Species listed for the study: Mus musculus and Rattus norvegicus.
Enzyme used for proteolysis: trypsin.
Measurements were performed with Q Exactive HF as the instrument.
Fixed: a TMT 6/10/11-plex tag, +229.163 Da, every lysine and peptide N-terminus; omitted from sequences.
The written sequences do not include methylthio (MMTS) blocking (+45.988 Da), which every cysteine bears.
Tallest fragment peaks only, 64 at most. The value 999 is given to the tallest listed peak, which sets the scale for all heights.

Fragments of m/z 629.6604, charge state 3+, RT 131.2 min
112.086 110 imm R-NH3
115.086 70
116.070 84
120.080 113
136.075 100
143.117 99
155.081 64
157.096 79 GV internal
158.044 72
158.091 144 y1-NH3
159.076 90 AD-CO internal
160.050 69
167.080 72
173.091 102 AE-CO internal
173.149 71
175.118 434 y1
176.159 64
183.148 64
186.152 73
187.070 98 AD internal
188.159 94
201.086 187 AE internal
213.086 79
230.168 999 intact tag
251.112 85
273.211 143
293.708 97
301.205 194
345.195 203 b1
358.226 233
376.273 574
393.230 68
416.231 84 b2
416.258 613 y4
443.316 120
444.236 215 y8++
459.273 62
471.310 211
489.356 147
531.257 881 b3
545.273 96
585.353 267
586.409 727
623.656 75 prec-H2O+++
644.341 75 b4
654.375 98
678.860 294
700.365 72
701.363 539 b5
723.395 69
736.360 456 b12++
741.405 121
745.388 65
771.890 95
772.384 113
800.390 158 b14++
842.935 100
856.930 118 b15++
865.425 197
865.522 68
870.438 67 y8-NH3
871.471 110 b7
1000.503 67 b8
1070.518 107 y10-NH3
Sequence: DADIGVAEAERDAGIR, 99%
Mods: only the fixed ones
Elemental formula: C75[13C]4H132N23[15N]O29
Intensity explained: 52%
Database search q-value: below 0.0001
Precursor neutral mass: 1885.959 Da